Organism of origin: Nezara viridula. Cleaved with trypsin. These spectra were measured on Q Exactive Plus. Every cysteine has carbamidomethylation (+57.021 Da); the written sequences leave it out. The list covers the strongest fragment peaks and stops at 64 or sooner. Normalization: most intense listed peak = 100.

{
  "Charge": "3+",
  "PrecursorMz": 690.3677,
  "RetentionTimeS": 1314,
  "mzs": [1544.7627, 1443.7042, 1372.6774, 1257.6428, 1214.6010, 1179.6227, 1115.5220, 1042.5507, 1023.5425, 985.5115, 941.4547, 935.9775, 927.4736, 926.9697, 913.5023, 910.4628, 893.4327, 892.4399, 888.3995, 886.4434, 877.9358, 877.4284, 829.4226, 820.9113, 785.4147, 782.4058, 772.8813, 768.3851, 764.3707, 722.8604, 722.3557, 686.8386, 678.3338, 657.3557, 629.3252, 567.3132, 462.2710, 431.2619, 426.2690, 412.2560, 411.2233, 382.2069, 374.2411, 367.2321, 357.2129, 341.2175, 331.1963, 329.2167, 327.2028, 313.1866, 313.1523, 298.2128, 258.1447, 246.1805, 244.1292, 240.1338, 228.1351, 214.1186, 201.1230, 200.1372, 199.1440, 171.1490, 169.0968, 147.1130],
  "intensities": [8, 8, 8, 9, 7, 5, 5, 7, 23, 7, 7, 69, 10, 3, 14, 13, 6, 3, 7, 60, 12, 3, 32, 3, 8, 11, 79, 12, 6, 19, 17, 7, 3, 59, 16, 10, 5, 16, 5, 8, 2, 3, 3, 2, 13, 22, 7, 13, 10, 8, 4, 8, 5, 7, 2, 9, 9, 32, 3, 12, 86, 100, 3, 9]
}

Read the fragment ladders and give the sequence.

From precursor m/z 690.3677 and charge 3+, the neutral mass comes to 2068.081 Da.

y series, C-terminal end first, starting from the mass of water plus a proton (19.018):
y1 147.1130: +128.0952 = K
y2 246.1805: +99.0675 = V
y3 374.2411: +128.0606 = Q
y4 431.2619: +57.0208 = G
y6 657.3557: +226.0938 = a gap, perhaps E + P
y7 785.4147: +128.0590 = Q
y8 913.5023: +128.0876 = K
y9 1042.5507: +129.0484 = E
y11 1257.6428: +215.0921 = a gap, perhaps N + T, or Q + S
y12 1372.6774: +115.0346 = D
y13 1443.7042: +71.0268 = A
y14 1544.7627: +101.0585 = T
Last y ion to MH+: 524.33 = residues not identified by this step

The b ladder begins at 1.007 (a proton) and is read from the N-terminus:
b2 199.1440: +198.1367 = possibly V + V
b3 298.2128: +99.0688 = V
b4 412.2560: +114.0432 = N

The complement of y 1544.7627 lies 113.08 from b 412.2560: L/I

Combined: <198.1367>VNLTAD<215.0921>EKQ<226.0938>GQVK. These steps give only the mass of each gap. Any L could be I.

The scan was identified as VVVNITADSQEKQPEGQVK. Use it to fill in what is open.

VV accounts for the 198.1367 gap (calc. 198.137).
SQ accounts for the 215.0921 gap (calc. 215.091).
PE accounts for the 226.0938 gap (calc. 226.095).
Whole peptide: calculated 2068.080 Da, measured 2068.081.

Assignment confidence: high, 99%
Fragment annotation:
ion	m/z
y1	147.1130
a2	171.1490
b2	199.1440
internal NI-CO	200.1372
internal VN	214.1186
internal NI	228.1351
internal EK-H2O	240.1338
y2	246.1805
internal EK	258.1447
b3	298.2128
internal VVN	313.1866
internal VNI	327.2028
y3-NH3	357.2129
y3	374.2411
b4	412.2560
internal VVNI	426.2690
y4	431.2619
y11++	629.3252
y6	657.3557
y12++	686.8386
y13++	722.3557
y13++ isotope	722.8604
y14-NH3++	764.3707
y7-NH3	768.3851
y14++	772.8813
y7	785.4147
y15-NH3++	820.9113
y15++	829.4226
y16-NH3++	877.9358
y16++	886.4434
y8	913.5023
y17-H2O++	926.9697
y17-NH3++	927.4736
y17++	935.9775
y18++	985.5115
y9	1042.5507
y11	1257.6428
y12	1372.6774
y13	1443.7042
y14	1544.7627